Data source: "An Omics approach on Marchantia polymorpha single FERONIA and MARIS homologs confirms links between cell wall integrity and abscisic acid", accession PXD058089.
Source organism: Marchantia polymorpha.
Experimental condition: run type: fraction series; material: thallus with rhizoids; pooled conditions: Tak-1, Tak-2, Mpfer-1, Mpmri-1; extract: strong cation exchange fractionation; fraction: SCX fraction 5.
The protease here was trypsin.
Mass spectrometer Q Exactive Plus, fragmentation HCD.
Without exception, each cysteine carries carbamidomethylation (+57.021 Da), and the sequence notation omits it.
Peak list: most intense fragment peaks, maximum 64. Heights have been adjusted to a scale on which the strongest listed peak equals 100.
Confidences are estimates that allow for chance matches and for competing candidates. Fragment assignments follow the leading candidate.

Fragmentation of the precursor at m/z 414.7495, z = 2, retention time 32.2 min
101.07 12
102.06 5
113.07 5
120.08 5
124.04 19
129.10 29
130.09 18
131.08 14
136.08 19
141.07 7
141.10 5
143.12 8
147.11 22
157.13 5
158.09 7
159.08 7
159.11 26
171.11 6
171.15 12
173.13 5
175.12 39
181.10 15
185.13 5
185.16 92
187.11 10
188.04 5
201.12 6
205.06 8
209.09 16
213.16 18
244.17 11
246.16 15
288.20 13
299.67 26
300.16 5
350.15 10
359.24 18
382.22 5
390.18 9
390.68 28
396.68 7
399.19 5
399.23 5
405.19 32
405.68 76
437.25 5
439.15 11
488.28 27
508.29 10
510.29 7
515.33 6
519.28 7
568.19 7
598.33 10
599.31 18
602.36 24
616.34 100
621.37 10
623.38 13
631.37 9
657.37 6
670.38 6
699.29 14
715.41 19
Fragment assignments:
616.34 y5
185.16 a2
175.12 y1
488.28 y4
299.67 y5-H2O++
715.41 y6
359.24 y3
599.31 y5-NH3
213.16 b2
246.16 y2
101.07 imm(Q)
598.33 y5-H2O
158.09 y1-NH3
102.06 imm(E)
First choice: LVQELAR
P(correct): 0.99
Modifications: none
Calculated mass: 827.4865 Da
Intensity explained: 40%
Backbone bonds with an ion: 6 of 6
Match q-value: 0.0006
Organism: Marchantia polymorpha
Order taken from the database: none